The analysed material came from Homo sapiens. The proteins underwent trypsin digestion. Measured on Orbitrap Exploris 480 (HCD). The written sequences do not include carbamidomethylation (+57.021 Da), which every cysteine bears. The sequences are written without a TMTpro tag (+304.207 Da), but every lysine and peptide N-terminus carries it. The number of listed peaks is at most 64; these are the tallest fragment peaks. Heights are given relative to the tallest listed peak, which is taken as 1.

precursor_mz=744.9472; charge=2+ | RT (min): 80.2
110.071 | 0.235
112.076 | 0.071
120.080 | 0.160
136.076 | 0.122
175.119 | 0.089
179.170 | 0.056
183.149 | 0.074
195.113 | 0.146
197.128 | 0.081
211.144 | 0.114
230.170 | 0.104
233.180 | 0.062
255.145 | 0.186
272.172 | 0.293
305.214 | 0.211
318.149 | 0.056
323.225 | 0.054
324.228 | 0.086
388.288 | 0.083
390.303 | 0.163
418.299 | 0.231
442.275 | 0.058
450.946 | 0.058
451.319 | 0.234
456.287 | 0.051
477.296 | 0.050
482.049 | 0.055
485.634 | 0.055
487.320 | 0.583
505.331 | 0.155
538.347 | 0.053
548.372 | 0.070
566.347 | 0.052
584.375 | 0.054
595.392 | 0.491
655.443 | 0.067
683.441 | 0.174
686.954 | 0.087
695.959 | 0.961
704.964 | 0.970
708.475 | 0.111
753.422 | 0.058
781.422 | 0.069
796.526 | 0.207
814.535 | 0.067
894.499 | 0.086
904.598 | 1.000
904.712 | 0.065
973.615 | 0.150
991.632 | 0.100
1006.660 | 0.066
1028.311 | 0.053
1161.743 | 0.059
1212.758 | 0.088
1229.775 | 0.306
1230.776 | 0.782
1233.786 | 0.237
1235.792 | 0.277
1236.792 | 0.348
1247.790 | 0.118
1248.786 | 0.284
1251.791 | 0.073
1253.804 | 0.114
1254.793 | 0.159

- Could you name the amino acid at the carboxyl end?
  Arginine, written R.

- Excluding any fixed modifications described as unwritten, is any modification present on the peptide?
  Yes, it bears phosphorylation on S2.

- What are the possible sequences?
  LS[Phospho]PVIPLIPR [0.99]

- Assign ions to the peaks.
  m/z 904.598: y_8
m/z 695.959: precursor-H3PO4²⁺
m/z 487.320: b_2-H3PO4
m/z 595.392: y_5
m/z 272.172: y_2
m/z 418.299: b_1
m/z 305.214: tag ion
m/z 796.526: b_5-H3PO4
m/z 255.145: y_2-NH3
m/z 683.441: b_4-H3PO4
m/z 390.303: a_1
m/z 973.615: y_9-H3PO4
m/z 211.144: int. IP
m/z 708.475: y_6
m/z 175.119: y_1
m/z 324.228: int. IPL
m/z 894.499: b_5
m/z 197.128: int. PV
m/z 183.149: int. IP-CO
m/z 781.422: b_4
m/z 1006.660: b_7-H3PO4
m/z 753.422: a_4
m/z 584.375: b_3-H3PO4

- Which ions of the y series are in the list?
  y1, y2, y5, y6 and y8.